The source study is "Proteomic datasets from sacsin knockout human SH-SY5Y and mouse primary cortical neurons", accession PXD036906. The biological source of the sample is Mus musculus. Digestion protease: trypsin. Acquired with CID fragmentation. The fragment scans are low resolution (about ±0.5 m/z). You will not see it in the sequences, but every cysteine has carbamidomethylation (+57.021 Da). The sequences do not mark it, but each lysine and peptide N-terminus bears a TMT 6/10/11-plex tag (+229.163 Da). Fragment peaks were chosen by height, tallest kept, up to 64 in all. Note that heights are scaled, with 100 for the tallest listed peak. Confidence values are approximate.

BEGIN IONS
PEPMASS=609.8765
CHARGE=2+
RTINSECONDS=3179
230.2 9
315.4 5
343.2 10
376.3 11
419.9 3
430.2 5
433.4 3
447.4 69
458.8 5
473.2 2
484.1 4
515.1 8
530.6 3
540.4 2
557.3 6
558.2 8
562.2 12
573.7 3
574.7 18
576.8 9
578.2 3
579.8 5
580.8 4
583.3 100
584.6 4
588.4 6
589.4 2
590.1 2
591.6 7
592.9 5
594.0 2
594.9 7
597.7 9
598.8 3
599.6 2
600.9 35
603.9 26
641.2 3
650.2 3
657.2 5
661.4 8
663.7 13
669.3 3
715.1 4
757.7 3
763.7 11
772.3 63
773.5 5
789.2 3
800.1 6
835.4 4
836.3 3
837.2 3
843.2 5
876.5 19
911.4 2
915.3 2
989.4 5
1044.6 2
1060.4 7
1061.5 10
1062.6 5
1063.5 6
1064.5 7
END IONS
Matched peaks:
376.3	y1
447.4	y2
562.2	y3
661.4	y4
876.5	y6
343.2	b1
558.2	b3
772.3	b5
540.4	b3-H2O
600.9	precursor-H2O 2+
773.5	b5 13C
Match: ISQVDAK
Confidence in the match: leaning
Other candidates: LSQVDAK (doubtful)
The I/L forms fit the peaks equally well.